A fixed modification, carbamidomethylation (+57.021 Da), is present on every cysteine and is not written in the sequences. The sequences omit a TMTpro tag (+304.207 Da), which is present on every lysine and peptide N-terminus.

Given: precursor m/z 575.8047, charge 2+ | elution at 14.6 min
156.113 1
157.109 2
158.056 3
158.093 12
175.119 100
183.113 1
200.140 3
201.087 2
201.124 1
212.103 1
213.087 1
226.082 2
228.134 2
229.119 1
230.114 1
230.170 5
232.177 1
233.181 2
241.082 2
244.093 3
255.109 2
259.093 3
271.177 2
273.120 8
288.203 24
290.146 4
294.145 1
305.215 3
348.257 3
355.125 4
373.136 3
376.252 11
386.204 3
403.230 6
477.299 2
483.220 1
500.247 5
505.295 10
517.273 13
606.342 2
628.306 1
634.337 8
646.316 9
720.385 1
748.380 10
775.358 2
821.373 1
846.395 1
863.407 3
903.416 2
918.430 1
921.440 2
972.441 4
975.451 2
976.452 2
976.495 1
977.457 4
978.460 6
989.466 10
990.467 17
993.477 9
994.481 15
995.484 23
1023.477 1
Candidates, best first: {"AEQDDLR": 0.95}
Modified residues: only the fixed ones
Formula: C41[13C]7H80N12[15N]2O18
Monoisotopic mass: 1149.5951 Da
Explained intensity: 57%
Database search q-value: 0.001
Annotation: y_1-H2O at 157.109; y_1-NH3 at 158.093; y_1 at 175.119; internal DL-CO at 201.124; internal DL at 229.119; internal QD at 244.093; y_2-NH3 at 271.177; y_2 at 288.203; tag ion at 305.215; a_1 at 348.257; internal EQD-H2O at 355.125; internal EQD at 373.136; b_1 at 376.252; y_3-NH3 at 386.204; y_3 at 403.230; a_2 at 477.299; y_4-H2O at 500.247; b_2 at 505.295; y_5-H2O at 628.306; y_5 at 646.316; a_4 at 720.385; b_4 at 748.380; y_6 at 775.358; b_5 at 863.407; b_6 at 976.495

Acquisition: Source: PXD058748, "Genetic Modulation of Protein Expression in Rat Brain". Derived from Rattus norvegicus. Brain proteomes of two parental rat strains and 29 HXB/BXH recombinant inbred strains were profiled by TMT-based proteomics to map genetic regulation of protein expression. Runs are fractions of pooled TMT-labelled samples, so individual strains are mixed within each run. Conditions of this sample: material: whole brain. Digestion of the proteins employed trypsin. Spectra were recorded on Orbitrap Fusion using HCD fragmentation.